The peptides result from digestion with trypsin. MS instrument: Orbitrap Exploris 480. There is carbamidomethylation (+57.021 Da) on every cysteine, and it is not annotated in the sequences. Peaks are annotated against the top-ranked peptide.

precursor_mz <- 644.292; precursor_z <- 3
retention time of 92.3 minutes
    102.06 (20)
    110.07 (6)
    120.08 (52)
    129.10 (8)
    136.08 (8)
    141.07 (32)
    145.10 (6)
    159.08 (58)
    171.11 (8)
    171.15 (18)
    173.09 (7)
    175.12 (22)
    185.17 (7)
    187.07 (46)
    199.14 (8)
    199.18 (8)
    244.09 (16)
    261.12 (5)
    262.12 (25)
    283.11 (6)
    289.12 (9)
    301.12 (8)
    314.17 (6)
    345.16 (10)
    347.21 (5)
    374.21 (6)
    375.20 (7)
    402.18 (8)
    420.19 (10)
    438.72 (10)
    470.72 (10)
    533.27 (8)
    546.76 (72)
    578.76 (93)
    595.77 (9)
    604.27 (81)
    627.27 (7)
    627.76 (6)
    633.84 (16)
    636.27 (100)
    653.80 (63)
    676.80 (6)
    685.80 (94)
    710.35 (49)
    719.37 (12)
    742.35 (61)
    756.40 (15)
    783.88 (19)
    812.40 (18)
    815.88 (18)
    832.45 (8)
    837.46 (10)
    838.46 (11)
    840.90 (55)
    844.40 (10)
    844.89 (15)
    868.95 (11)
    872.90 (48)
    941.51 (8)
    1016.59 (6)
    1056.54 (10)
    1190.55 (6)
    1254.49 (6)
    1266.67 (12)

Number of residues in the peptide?
It contains 17 residues.

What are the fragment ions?
636.27 y10²⁺ | 685.80 y11²⁺ | 578.76 y9²⁺ | 604.27 y10-CH4SO²⁺ | 546.76 y9-CH4SO²⁺ | 653.80 y11-CH4SO²⁺ | 742.35 y12²⁺ | 159.08 a2 | 840.90 y15-CH4SO²⁺ | 120.08 F immonium | 710.35 y12-CH4SO²⁺ | 872.90 y15²⁺ | 187.07 b2 | 262.12 int GGF | 175.12 y1 | 102.06 E immonium | 783.88 y13-CH4SO²⁺ | 815.88 y13²⁺ | 812.40 y14-CH4SO²⁺ | 244.09 b3 | 470.72 y7²⁺ | 844.40 y14²⁺ | 438.72 y7-CH4SO²⁺ | 301.12 b4 | 375.20 int GGFL | 627.27 y10-H2O²⁺ | 627.76 y10-NH3²⁺ | 283.11 b4-H2O | 676.80 y11-H2O²⁺

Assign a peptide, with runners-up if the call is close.
GEGGFLVN[+0.9840]SEGERFM[+15.9949]ER
Conf.: very high

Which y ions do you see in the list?
y1, y7, y9, y10, y11, y12, y13, y14 and y15.